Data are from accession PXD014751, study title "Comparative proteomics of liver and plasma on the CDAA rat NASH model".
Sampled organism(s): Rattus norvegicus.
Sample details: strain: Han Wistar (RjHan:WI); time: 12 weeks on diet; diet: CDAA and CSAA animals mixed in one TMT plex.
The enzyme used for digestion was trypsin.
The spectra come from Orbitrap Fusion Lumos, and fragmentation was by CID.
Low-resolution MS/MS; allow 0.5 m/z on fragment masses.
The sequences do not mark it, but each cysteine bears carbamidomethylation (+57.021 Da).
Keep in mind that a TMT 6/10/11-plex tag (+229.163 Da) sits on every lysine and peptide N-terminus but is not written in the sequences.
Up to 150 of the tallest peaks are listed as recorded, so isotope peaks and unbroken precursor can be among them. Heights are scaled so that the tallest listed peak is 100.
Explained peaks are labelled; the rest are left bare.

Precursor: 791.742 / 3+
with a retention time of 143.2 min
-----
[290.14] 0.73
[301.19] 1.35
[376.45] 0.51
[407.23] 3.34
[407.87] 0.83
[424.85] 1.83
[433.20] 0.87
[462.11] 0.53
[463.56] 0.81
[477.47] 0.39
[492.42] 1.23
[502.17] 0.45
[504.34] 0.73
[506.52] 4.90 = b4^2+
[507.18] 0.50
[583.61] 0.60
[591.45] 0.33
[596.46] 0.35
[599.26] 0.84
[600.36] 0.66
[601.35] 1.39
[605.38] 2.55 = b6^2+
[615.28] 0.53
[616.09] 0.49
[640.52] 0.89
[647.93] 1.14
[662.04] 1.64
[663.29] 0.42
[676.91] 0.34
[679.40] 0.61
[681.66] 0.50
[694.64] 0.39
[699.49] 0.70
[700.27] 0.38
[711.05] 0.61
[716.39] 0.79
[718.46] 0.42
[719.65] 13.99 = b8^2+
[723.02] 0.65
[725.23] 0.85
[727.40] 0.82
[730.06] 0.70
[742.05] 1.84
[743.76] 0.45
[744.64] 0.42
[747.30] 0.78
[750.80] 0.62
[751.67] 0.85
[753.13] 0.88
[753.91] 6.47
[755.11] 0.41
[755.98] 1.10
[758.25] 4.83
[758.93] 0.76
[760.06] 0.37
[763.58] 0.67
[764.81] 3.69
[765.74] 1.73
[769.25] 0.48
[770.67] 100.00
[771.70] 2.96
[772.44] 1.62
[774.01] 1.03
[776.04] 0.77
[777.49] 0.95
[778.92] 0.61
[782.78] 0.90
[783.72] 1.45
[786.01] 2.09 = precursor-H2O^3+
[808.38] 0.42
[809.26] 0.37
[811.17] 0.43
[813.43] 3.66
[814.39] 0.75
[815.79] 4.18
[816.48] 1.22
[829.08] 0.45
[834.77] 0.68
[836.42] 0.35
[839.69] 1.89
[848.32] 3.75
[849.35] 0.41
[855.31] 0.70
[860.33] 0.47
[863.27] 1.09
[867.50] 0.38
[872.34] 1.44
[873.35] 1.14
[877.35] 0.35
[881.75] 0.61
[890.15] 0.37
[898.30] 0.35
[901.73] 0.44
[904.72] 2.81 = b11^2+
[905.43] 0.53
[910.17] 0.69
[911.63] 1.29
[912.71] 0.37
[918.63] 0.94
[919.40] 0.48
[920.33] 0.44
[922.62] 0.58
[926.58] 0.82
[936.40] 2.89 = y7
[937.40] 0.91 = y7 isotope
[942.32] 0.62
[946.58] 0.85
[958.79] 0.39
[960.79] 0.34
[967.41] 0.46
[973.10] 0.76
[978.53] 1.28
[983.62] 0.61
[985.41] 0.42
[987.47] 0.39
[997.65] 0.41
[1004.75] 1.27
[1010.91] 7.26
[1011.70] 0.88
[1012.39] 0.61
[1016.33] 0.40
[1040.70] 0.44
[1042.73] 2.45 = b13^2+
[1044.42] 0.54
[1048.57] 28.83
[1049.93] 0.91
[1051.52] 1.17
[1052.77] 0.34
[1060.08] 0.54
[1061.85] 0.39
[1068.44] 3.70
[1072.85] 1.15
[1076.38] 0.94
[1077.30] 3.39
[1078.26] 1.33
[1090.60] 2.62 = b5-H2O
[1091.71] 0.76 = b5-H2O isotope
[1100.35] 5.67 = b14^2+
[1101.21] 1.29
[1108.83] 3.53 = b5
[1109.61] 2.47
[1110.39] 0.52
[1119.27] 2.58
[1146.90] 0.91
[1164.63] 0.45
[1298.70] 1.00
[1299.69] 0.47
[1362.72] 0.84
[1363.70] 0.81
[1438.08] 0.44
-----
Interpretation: NFKYPTIDQELM(+15.99)EDR
Confidence: 99%
Modified residues: oxidation on M12; Molecular formula: C99[13C]8H167N23[15N]2O33S; Calculated mass: 2372.2088 Da; Intensity explained: 14%; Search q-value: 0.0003; Observed mass: 2372.204 Da; Residues whose order the peaks leave open: N1-Y4, I7-D8, Q9-L11, M12-E13